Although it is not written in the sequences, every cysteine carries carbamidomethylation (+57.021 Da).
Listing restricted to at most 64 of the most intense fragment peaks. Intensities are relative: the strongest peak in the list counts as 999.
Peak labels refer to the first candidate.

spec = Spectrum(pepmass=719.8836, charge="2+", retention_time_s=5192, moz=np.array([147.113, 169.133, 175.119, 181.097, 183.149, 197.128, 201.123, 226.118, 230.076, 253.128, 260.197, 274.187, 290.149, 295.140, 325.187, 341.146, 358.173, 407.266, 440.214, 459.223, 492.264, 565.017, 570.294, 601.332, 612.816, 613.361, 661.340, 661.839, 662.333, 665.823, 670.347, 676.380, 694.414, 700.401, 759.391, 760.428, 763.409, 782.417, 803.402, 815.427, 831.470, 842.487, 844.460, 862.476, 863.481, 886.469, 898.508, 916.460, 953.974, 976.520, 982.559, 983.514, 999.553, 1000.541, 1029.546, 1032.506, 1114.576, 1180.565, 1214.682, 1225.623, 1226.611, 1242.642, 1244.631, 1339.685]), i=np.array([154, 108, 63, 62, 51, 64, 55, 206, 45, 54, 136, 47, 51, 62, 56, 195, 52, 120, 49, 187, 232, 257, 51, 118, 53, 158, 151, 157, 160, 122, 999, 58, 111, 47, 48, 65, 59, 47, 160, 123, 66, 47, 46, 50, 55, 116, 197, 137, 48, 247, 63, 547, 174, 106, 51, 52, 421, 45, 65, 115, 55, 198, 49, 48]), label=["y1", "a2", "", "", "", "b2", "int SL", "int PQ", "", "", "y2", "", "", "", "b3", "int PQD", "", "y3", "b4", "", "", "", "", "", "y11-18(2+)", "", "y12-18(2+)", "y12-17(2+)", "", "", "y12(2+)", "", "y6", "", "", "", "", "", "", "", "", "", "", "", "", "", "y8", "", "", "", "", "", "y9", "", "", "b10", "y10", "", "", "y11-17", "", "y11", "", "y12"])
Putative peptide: VPQDTGFSSLFLK, probability 0.99
Calculated mass: 1437.7504 Da
Precursor mass error: +1.6 ppm
Cleavages seen: 9 of 12
Source protein: Integrator complex subunit 1 (INTS1, Q8N201)
Taxon: Homo sapiens
Observed mass: 1437.753 Da
Order not fixed by the main ion series: G6-F7, S8-L10

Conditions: Sample organism: Homo sapiens. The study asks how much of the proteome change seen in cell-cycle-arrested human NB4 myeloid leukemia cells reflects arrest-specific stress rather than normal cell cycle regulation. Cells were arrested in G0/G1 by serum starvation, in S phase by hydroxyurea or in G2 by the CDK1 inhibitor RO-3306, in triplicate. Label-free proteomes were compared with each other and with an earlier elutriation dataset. Experimental condition: strain: NB4; material: cells; medium: RPMI-1640; method: label-free nanoLC-MS/MS, Q Exactive, Top10 HCD. Fragmentation | HCD.